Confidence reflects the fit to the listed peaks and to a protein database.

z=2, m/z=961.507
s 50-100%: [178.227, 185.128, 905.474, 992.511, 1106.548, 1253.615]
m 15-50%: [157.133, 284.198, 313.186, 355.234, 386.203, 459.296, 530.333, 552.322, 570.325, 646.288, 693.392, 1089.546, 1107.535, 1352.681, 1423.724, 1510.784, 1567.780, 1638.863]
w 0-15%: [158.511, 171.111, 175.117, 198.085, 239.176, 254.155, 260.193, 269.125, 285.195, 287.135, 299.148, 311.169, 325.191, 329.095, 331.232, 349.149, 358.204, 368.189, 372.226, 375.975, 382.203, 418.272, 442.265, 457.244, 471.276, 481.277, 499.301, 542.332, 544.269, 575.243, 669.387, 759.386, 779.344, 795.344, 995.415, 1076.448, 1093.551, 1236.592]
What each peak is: {"a2": 157.133, "int(VA)": 171.111, "b2": 185.128, "y2": 260.193, "b3": 284.198, "int(AGSA)": 287.135, "int(QAI)": 313.186, "y3": 331.232, "int(FNS)": 349.149, "b4": 355.234, "y4-NH3": 442.265, "y4": 459.296, "b6-H2O": 481.277, "y5": 530.333, "a7": 542.332, "b7-H2O": 552.322, "b7": 570.325, "int(PDYAQ)": 575.243, "int(PDYAQA)": 646.288, "b8": 669.387, "y6": 693.392, "y8": 905.474, "y9": 992.511, "y10": 1106.548, "y11-NH3": 1236.592, "y11": 1253.615, "y12": 1352.681, "y13": 1423.724, "y15": 1567.780}
Candidate sequences: {"ALVAGSAVFNSPDYAQAIK": "confident"}
Modifications: none; Chemical formula: C87H136N22O27; Explained intensity: 66%; Backbone bonds with an ion: 14 of 18; Neutral mass: 1920.999 Da; Cleavage: one end was not made by the enzyme; Residues the ladder does not order: A1-L2, G5-S6, P12-D13, I18-K19

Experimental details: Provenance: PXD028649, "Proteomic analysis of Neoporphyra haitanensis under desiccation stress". The sample was obtained from Pyropia haitanensis. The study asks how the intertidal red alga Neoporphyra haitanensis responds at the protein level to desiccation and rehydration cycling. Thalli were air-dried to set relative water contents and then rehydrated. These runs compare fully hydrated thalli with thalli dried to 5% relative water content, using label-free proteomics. Sample details: material: thalli; treatment: desiccation to 5% relative water content. Digestion protease: trypsin. MS instrument: Orbitrap Fusion Lumos | fragmentation: HCD.